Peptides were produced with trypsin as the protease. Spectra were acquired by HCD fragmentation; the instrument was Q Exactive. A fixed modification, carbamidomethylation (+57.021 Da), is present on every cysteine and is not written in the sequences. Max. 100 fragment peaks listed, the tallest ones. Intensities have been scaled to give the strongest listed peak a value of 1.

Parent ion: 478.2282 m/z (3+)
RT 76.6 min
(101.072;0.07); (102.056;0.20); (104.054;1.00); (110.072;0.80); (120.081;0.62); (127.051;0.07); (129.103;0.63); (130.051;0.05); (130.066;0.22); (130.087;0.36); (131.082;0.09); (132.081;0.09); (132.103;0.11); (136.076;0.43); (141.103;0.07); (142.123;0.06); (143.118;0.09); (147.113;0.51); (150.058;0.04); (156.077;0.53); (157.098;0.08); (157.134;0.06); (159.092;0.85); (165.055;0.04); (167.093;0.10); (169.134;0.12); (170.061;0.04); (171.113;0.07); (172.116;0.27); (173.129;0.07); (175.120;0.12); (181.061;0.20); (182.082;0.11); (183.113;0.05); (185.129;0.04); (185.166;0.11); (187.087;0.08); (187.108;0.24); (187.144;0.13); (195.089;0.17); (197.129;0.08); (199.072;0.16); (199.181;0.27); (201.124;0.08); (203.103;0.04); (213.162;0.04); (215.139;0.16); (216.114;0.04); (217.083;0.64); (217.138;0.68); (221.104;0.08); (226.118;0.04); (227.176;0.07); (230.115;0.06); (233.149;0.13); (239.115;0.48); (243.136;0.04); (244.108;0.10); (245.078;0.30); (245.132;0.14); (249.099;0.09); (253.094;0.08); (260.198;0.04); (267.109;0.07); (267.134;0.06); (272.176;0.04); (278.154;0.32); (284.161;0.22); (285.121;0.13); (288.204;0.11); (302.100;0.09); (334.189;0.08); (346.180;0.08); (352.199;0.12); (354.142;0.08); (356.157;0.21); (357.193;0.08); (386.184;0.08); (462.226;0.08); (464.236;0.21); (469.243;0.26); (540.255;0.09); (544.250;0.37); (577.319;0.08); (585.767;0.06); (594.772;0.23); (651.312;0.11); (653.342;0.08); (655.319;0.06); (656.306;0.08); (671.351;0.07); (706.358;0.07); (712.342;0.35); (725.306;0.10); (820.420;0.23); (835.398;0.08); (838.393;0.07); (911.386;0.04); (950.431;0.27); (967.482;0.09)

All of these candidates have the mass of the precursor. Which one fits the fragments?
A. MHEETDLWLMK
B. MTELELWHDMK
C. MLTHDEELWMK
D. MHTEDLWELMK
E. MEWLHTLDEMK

Answer: C
Matched b and y fragment ions: 4 for A, 3 for B, 12 for C, 4 for D and 3 for E.

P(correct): 99%
Ion assignments:
  104.054 immonium M
  159.092 immonium W
  110.072 immonium H
  217.138 a(2)
  129.103 y(1)-18
  147.113 y(1)
  544.250 y(8)^2
  130.087 y(1)-17
  278.154 y(2)
  950.431 y(7)
  594.772 y(9)^2
  464.236 y(3)
  102.056 immonium E
  245.132 b(2)
  352.199 internal-LTH
  651.312 y(10)^2
  346.180 b(3)
  354.142 internal-THD
  577.319 y(4)
  334.189 internal-LTH-18
  835.398 y(6)
  706.358 y(5)
  585.767 y(9)-18^2